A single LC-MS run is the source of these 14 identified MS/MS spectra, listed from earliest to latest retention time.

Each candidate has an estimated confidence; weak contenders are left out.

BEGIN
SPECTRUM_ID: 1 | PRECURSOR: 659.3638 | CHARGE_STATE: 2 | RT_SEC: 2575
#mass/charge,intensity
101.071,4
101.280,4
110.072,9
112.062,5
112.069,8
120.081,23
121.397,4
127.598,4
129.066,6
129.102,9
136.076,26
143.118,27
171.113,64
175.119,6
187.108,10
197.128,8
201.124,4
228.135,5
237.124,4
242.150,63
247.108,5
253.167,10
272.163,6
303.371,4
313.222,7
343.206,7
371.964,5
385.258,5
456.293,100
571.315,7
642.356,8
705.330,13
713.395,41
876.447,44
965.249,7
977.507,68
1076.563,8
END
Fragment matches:
101.071 internal-GA-CO
129.066 internal-GA
136.076 Imm-Y
143.118 a2
171.113 b2
187.108 y2
201.124 internal-VT
228.135 internal-GAV
242.150 b3
343.206 y3
456.293 y4
571.315 y5
642.356 y6
713.395 y7
876.447 y8
977.507 y9
1076.563 y10
Candidate: LGAVTYAADIRPA - 0.99
Share of listed intensity explained: 77%
Cleavages seen: 10 of 12
Source protein: proton-translocating NAD(P)(+) transhydrogenase (TPE_1738, S5ZNP3)
Residues the ladder does not order: L1-G2, P12-A13

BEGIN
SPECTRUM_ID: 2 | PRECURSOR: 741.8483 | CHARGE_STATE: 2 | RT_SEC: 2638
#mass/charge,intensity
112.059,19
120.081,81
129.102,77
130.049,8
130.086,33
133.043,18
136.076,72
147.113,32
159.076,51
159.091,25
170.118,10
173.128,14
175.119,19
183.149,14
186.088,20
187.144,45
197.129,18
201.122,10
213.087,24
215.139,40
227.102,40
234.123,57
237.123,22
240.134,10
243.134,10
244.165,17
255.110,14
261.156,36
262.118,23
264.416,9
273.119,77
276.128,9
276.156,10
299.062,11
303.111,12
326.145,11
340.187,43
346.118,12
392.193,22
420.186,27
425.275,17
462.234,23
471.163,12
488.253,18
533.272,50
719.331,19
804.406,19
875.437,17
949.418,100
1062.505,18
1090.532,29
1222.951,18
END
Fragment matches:
120.081 Imm-F
129.102 y1-H2O
130.086 y1-NH3
133.043 Imm-C(cam)
147.113 y1
159.076 b2
159.091 Imm-W
255.110 b3-H2O
273.119 b3
276.156 y2
303.111 internal-C[Carbamidomethyl]AA
346.118 internal-ANC[Carbamidomethyl]
392.193 a4
420.186 b4
462.234 y3
533.272 b5
949.418 b9
1062.505 y9
Candidate: SANFIANC[Carbamidomethyl]AAWEK picked at isotope +1 - 0.99
Share of listed intensity explained: 47%
Cleavages seen: 8 of 12
Source protein: Putative FMN-dependent family dehydrogenase (TPE_1207, S5ZM83)
Residues the ladder does not order: S1-A2, A6-A9

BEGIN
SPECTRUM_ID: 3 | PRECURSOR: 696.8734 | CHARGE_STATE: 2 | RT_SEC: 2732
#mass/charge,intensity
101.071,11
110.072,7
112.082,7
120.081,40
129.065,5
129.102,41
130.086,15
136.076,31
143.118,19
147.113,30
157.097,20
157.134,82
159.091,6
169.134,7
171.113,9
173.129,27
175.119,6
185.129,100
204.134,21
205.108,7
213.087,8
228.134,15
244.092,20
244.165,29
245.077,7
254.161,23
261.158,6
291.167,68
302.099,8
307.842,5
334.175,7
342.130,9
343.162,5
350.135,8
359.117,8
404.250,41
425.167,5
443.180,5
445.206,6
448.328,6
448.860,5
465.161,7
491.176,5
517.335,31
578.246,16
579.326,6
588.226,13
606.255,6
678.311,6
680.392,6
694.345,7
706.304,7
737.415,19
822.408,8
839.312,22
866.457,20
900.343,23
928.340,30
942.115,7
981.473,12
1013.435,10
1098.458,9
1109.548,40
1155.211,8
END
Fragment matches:
101.071 internal-GA-CO
129.065 internal-GA
129.102 y1-H2O
130.086 y1-NH3
136.076 Imm-Y
143.118 internal-AV-CO
147.113 y1
157.097 internal-VG
157.134 a2
171.113 internal-AV
185.129 b2
204.134 y2
228.134 internal-AVG
244.092 internal-GAD
245.077 internal-DE
291.167 y3
302.099 internal-DEG
334.175 internal-GYL
343.162 internal-VGAD
350.135 internal-EGY
404.250 y4
465.161 internal-DEGY
517.335 y5
680.392 y6
737.415 y7
866.457 y8
1109.548 y11
Candidate: LAVGADEGYLISGK - 0.99
Share of listed intensity explained: 62%
Cleavages seen: 10 of 13
Source protein: Electron transfer flavoproteinalpha/beta-subunit (TPE_1252, S5ZMC3)
Residues the ladder does not order: L1-A2, G4-D6

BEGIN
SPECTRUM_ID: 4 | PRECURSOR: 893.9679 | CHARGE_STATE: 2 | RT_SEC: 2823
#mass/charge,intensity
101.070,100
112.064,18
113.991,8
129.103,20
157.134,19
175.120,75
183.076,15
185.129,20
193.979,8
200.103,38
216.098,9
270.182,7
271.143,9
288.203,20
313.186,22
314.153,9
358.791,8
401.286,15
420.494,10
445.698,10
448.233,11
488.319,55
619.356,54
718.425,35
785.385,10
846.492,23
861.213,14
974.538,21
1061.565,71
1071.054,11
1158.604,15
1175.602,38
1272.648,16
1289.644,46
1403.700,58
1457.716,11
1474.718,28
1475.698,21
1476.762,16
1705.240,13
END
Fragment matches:
101.070 Imm-Q
157.134 a2
175.120 y1
185.129 b2
200.103 internal-AQ
216.098 internal-SQ
288.203 y2
313.186 b3
401.286 y3
488.319 y4
619.356 y5
718.425 y6
846.492 y7
974.538 y8
1061.565 y9
1158.604 y10-NH3
1175.602 y10
1272.648 y11-NH3
1289.644 y11
1403.700 y12
1457.716 y13-NH3
1474.718 y13
Candidate: LAQANNNSQQVMSLLR - 0.99
Share of listed intensity explained: 78%
Cleavages seen: 14 of 15
Source protein: Flagellin (TPE_2205, S6A8Z3)
Residues the ladder does not order: L1-A2

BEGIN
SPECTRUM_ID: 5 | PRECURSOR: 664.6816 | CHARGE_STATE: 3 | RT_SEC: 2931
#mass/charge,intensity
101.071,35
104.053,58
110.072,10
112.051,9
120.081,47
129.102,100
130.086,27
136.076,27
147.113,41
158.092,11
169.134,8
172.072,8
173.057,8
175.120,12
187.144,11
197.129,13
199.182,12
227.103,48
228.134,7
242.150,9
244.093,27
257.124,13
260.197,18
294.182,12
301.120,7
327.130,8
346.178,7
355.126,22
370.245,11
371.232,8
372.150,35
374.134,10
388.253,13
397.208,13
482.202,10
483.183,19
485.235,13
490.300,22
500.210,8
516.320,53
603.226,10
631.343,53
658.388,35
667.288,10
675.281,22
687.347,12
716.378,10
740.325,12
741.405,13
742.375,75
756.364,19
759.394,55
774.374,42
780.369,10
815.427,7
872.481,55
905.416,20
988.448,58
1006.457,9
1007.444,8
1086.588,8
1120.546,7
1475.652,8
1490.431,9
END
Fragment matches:
101.071 Imm-Q
104.053 Imm-M
120.081 Imm-F
129.102 y1-H2O
130.086 y1-NH3
147.113 y1
158.092 a2
173.057 internal-DG
227.103 internal-PE
242.150 internal-IQ
244.093 internal-QD
257.124 internal-GAQ
260.197 y2
346.178 internal-MTL
370.245 y3-H2O
371.232 y3-NH3
372.150 internal-QDGA
388.253 y3
516.320 y5
631.343 y6
687.347 b6
742.375 y7-NH3
756.364 b7-H2O
759.394 y7
774.374 b7
872.481 y8
905.416 b8
988.448 b9-H2O
1006.457 b9
Candidate: NAKPEFSMTLIQDGAQIK picked at isotope +1 - 0.99
Share of listed intensity explained: 69%
Cleavages seen: 11 of 17
Source protein: Lipoprotein (TPE_0614, S5ZSP2)
Residues the ladder does not order: N1-F6, G14-A15

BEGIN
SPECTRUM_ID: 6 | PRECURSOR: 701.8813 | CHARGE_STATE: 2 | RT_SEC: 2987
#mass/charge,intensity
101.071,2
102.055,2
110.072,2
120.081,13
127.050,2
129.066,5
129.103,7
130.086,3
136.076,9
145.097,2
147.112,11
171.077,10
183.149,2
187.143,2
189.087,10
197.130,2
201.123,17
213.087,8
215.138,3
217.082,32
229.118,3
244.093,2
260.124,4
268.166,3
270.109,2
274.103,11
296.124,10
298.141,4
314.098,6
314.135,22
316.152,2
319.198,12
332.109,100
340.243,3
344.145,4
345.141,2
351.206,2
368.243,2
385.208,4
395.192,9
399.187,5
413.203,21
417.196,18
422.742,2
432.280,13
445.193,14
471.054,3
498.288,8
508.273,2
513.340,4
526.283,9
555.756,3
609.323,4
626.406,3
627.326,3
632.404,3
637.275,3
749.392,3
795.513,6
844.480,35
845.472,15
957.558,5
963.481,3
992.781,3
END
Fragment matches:
129.103 y1-H2O
130.086 y1-NH3
147.112 y1
187.143 internal-IT-CO
189.087 a2
197.130 internal-IT-H2O
201.123 y2-NH3
213.087 internal-PD
215.138 internal-IT
217.082 b2
229.118 internal-DI
296.124 internal-PDT-H2O
298.141 internal-DTV-H2O
314.098 b3-H2O
314.135 internal-PDT
316.152 internal-DTV
319.198 y3
332.109 b3
344.145 internal-DDI
413.203 internal-PDTV
417.196 a4
422.742 y8++
432.280 y4
445.193 b4
513.340 y5-H2O
632.404 y6
844.480 y8
957.558 y9
Candidate: TDDILPDTVITAK picked at isotope +1 - 0.99
Share of listed intensity explained: 69%
Cleavages seen: 8 of 12
Source protein: Soluble ligand binding domain-containingprotein (TPE_1069, S5ZTV9)
Residues the ladder does not order: T1-D2, P6-D7, T8-V9, T11-A12

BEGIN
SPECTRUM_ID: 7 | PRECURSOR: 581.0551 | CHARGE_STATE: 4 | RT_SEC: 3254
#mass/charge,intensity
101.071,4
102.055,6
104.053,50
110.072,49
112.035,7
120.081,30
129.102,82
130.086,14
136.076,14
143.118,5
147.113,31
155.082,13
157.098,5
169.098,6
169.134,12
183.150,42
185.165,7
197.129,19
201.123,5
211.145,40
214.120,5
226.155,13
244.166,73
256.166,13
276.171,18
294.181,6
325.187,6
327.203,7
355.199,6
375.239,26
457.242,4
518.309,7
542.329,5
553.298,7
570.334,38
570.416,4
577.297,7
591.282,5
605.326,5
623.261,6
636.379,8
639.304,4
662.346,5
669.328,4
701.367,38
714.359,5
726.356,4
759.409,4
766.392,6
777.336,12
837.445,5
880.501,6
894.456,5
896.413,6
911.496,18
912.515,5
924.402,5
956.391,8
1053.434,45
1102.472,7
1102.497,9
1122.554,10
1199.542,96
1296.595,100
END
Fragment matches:
102.055 Imm-E
104.053 Imm-M
110.072 Imm-H
120.081 Imm-F
129.102 y1-H2O
130.086 y1-NH3
147.113 y1
155.082 internal-PG
183.150 internal-PI-CO
211.145 internal-PI
214.120 internal-VN
226.155 y2-H2O
244.166 y2
325.187 b3-H2O
327.203 internal-VNI
355.199 y3-H2O
457.242 b4
542.329 a5
553.298 b5-NH3
570.334 b5
577.297 y5
591.282 y11-H2O++
623.261 internal-PGMEAH
701.367 b6
714.359 y6
759.409 b14-H2O++
896.413 y8-H2O
911.496 b8
1102.497 y10
1199.542 y11
1296.595 y12
Candidate: DKVNIMPIIPPGMEAHGFEPK picked at isotope +1 - 0.99
Share of listed intensity explained: 73%
Cleavages seen: 11 of 20
Source protein: ABC transporter substrate-binding protein (TPE_1665, S5ZNJ6)
Residues the ladder does not order: D1-N4, P7-I8, G12-A15, G17-E19

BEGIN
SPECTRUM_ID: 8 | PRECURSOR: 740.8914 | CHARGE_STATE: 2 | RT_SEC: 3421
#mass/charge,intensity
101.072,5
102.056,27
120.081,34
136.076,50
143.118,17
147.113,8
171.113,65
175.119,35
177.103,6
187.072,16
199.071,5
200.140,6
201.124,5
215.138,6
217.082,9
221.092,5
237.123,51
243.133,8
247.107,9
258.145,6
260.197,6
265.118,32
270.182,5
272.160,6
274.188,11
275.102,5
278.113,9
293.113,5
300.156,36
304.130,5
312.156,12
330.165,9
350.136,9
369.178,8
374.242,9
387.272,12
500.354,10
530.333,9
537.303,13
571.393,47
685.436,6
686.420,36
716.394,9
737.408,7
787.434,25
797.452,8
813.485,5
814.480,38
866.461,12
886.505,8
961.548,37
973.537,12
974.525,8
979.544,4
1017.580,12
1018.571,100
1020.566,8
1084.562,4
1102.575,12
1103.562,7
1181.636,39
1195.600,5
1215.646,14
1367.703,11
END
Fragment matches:
102.056 Imm-E
136.076 Imm-Y
175.119 y1
237.123 a2
247.107 b2-H2O
258.145 internal-SVA
265.118 b2
312.156 internal-LES-H2O
330.165 internal-LES
530.333 y4
716.394 y6
787.434 y7
886.505 y8
973.537 y9
1084.562 y10-H2O
1102.575 y10
1215.646 y11
Candidate: TYLESVAADELLR picked at isotope +1 - 0.99
Share of listed intensity explained: 31%
Cleavages seen: 8 of 12
Source protein: DUF4912 domain-containing protein (TPE_1104, S5ZTY4)
Residues the ladder does not order: T1-Y2, A8-D9, E10-L12

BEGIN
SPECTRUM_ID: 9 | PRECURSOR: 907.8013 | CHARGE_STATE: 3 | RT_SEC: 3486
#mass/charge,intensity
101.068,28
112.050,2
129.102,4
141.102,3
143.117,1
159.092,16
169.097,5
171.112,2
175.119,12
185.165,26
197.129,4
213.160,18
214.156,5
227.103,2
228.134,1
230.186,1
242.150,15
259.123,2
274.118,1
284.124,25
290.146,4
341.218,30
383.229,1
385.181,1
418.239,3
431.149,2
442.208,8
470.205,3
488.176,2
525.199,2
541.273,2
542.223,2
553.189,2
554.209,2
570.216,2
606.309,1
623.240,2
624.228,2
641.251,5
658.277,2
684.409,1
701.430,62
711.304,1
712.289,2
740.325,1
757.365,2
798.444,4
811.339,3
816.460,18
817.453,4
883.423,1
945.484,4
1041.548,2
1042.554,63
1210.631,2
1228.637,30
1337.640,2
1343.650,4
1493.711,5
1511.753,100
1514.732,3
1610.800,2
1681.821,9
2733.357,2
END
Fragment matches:
141.102 internal-PA-CO
143.117 internal-VA-CO
159.092 Imm-W
169.097 internal-PA
171.112 internal-VA
175.119 y1
185.165 a2
197.129 internal-VP
213.160 b2
214.156 internal-LQ-CO
227.103 internal-PE
228.134 internal-GVA
242.150 internal-LQ
284.124 internal-PAD
290.146 y2
341.218 b3
385.181 internal-NNGV
418.239 y3
431.149 internal-SDNN
470.205 internal-PADW
606.309 y10-NH3++
684.409 y6-NH3
701.430 y6
798.444 y7-H2O
816.460 y7
945.484 y8
1042.554 y9
1210.631 b12
1228.637 y10
1343.650 y11
1511.753 y13
1610.800 y14
Candidate: VLQISDNNGVAVPADWPEN[Deamidated]GLIKDR - 0.99
Share of listed intensity explained: 81%
Cleavages seen: 13 of 24
Source protein: Peroxiredoxin (TPE_2589, S6A545)
Residues the ladder does not order: V1-L2, I4-A11, P13-A14, G20-I22

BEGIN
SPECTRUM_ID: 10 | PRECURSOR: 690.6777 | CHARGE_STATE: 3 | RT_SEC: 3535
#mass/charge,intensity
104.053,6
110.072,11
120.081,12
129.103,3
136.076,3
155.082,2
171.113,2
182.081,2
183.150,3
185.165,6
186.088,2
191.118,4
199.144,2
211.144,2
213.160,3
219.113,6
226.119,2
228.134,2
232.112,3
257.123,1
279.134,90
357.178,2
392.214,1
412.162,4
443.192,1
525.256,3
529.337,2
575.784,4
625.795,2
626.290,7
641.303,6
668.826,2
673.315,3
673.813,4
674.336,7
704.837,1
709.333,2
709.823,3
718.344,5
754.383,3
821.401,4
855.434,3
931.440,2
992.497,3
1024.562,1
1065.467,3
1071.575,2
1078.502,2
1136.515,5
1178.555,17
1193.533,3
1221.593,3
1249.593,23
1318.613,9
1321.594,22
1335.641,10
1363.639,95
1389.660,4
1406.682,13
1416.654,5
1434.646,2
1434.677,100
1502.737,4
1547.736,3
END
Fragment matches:
104.053 Imm-M
110.072 Imm-H
120.081 Imm-F
136.076 Imm-Y
171.113 b2
182.081 y1
183.150 internal-LP-CO
186.088 internal-AN
211.144 internal-LP
228.134 b3
257.123 internal-ANA
279.134 y2
357.178 b4
392.214 y3
525.256 b10++
641.303 b6
673.315 b13-H2O++
673.813 b13-NH3++
709.333 b14-NH3++
754.383 b7
855.434 b8
992.497 b9
1178.555 b11
1221.593 a12
1249.593 b12
1335.641 a13
1363.639 b13
1406.682 a14
1416.654 b14-H2O
1434.677 b14
1547.736 b15
Candidate: IGGEFHLTHGEANAIMLPY - 0.99
Share of listed intensity explained: 77%
Cleavages seen: 16 of 18
Residues the ladder does not order: I1-G2, F5-H6

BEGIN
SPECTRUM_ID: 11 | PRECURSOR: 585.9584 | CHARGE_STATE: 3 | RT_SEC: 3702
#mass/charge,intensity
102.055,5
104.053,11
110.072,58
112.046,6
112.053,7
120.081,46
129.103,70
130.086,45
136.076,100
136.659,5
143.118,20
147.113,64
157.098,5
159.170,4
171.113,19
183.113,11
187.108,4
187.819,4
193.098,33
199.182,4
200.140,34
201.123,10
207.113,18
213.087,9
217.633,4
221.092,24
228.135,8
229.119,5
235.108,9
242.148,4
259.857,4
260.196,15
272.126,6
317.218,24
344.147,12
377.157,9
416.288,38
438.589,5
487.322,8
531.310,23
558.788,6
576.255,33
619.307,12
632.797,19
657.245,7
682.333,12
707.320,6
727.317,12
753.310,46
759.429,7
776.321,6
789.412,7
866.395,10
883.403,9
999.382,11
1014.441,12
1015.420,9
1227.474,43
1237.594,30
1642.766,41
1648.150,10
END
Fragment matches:
104.053 Imm-M
129.103 y1-H2O
130.086 y1-NH3
136.076 Imm-Y
143.118 a2
147.113 y1
157.098 internal-VG
171.113 b2
193.098 internal-GY-CO
201.123 internal-DL-CO
207.113 internal-YA-CO
221.092 internal-GY
229.119 internal-DL
235.108 internal-YA
260.196 y2
317.218 y3
344.147 internal-DLD
416.288 y4
531.310 y5
619.307 y11++
753.310 b7
759.429 y7
866.395 b8
1237.594 y11
1642.766 y15
Candidate: IGYANPDLMDLDVGIK, carrying a sodium ion in place of a proton (+21.982 Da) at an undetermined site - 0.90
Source protein: Major outer sheath protein (TPE_2758, S5ZXI9)

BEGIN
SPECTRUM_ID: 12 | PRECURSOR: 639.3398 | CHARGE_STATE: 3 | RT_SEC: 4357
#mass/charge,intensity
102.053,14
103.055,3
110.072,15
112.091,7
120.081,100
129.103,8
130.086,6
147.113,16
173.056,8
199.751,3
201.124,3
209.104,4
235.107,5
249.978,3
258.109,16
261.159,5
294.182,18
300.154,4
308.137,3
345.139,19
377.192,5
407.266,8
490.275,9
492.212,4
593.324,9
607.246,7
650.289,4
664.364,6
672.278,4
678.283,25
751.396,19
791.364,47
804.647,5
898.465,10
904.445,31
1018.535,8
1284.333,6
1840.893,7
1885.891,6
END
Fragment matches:
102.053 Imm-E
110.072 Imm-H
120.081 Imm-F
129.103 y1-H2O
130.086 y1-NH3
147.113 y1
173.056 b2
209.104 internal-AH
235.107 internal-FS
258.109 internal-AAD
261.159 internal-LF
294.182 y2
300.154 internal-ADI
345.139 internal-SAAD
377.192 internal-PAHA
407.266 y3
490.275 internal-PAHAL
593.324 y5
607.246 b6
650.289 a7
664.364 y6
678.283 b7
751.396 y7
791.364 b8
898.465 y8
904.445 b9
Candidate: DGEPAHALLLFSAADIFK picked at isotope +1 - 0.99
Share of listed intensity explained: 87%
Cleavages seen: 12 of 17
Source protein: DNA helicase RecQ (recQ, S6A2D8)
Residues the ladder does not order: D1-G2, E3-H6, A14-D15

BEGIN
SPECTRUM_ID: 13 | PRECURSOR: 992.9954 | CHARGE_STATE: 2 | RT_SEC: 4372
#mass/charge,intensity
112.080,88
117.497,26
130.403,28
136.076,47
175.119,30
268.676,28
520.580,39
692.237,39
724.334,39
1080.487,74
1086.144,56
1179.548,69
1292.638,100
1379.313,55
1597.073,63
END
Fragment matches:
136.076 Imm-Y
175.119 y1
724.334 y6
1080.487 y9
1179.548 y10
1292.638 y11
Candidate: YPGQFVIVQIDTDFGER picked at isotope +1 - 0.90
Share of listed intensity explained: 46%
Cleavages seen: 5 of 16
Source protein: Ferredoxin-NADP(+) reductase subunit alpha (TPE_1107, S5ZZD5)
Residues the ladder does not order: Y1-V6, Q9-D11, T12-E16

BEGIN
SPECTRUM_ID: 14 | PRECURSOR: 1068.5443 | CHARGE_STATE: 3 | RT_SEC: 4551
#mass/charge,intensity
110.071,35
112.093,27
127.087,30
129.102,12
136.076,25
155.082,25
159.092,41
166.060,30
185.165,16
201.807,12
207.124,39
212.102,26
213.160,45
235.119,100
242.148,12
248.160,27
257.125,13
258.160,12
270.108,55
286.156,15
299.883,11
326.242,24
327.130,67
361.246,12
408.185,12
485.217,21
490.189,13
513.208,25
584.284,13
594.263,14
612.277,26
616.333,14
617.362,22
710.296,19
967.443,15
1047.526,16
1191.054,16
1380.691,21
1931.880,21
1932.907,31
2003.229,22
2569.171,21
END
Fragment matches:
110.071 Imm-H
127.087 a2
129.102 y1-H2O
136.076 Imm-Y
155.082 b2
159.092 Imm-W
185.165 internal-VL-CO
207.124 internal-PH-CO
212.102 b3
213.160 internal-VL
235.119 internal-PH
242.148 internal-IQ
248.160 y2
257.125 internal-QQ
258.160 internal-WV-CO
270.108 internal-PGD
286.156 internal-WV
326.242 internal-LVL
327.130 b4
361.246 y3
485.217 a5
513.208 b5
584.284 a6
594.263 b6-H2O
612.277 b6
617.362 y5
1380.691 y12
1932.907 y16
Candidate: GPGDWVLVLVPHPYYEGAEETYIQQITK picked at isotope +1 - 0.90
Share of listed intensity explained: 76%
Cleavages seen: 10 of 27
Source protein: DUF4198 domain-containing protein (TPE_0382, S5ZY15)
Residues the ladder does not order: G1-P2, L7-H12, P13-E16, G17-I23, T27-K28

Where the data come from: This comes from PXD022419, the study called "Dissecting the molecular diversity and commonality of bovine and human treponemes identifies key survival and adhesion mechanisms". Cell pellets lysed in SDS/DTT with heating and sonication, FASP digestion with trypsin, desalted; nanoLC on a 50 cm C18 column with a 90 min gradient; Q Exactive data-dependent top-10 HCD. Sample details: organism: Treponema pedis; material: cell pellet. Digestion: trypsin. Recorded on Q Exactive.